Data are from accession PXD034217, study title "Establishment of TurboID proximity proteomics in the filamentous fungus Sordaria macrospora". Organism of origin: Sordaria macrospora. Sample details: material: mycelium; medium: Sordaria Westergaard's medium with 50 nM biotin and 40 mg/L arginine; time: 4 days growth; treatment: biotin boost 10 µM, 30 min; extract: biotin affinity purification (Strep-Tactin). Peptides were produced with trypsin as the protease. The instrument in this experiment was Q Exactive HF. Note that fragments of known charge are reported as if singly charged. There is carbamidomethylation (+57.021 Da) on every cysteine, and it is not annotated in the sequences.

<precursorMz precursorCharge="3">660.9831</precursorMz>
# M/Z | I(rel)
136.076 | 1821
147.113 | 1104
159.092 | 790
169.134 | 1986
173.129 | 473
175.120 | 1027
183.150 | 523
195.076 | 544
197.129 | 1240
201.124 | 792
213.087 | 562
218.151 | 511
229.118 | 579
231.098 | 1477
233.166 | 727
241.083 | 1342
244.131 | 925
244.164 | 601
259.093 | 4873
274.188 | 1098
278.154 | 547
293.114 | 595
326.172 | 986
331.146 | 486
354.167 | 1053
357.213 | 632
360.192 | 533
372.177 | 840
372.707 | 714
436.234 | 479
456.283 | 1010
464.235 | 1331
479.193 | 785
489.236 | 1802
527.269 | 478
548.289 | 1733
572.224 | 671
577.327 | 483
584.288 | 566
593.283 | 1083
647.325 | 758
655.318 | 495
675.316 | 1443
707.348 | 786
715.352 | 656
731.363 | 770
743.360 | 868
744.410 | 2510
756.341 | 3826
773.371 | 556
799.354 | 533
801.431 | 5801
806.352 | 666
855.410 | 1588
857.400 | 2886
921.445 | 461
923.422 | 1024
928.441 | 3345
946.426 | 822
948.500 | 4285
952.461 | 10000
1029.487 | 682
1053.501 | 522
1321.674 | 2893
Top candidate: KVEVN(deam)GDNATPVYEWMK
Confidence: 0.95
Could also be: none
Mods: deamidation on N5; Precursor error: -1.2 ppm; Matched intensity: 42%; Cleavages seen: 12 of 16; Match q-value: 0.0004; Protein's organism: Sordaria macrospora; Measured neutral mass: 1979.927 Da
Fragment assignments:
- imm. Y, 136.076
- y1, 147.113
- imm. W, 159.092
- y2, 278.154
- b3, 357.213
- int(PVY), 360.192
- b4, 456.283
- y3, 464.235
- int(YEW), 479.193
- int(PVYE), 489.236
- y4, 593.283
- int(PVYEW), 675.316
- b7, 743.360
- y5, 756.341
- int(PVYEWM), 806.352
- y6, 855.410
- b8, 857.400
- b9, 928.441
- y7, 952.461
- b10, 1029.487
- y8, 1053.501